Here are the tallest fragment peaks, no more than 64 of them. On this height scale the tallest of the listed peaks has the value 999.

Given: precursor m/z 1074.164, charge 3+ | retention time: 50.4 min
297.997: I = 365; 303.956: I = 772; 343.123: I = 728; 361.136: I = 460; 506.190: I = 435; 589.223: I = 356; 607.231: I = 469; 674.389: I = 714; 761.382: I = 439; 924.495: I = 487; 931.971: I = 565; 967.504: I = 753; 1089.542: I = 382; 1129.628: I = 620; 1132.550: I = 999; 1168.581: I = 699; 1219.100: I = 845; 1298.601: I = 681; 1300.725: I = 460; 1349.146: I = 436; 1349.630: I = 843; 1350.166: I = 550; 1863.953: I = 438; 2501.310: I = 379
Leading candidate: DSGTYTC[Carbamidomethyl]TASNEAGSSSSSAAVAVREPPSFVK
Chance of being right: 90%
Theoretical neutral mass: 3219.4626 Da | Protein's organism: Mus musculus | Measured neutral mass: 3219.470 Da
Ions assigned: 1132.550 y23++, 967.504 y20++, 343.123 b4-H2O+, 674.389 y6+, 1298.601 y26++, 1129.628 y10+, 931.971 y19++, 607.231 b6-H2O+, 361.136 b4+, 1349.146 y27++, 506.190 b5-H2O+

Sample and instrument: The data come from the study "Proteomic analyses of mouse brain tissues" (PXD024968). Taxon: Mus musculus. Digestion enzyme: trypsin. Tandem mass spectra were obtained on Q Exactive HF by means of HCD fragmentation.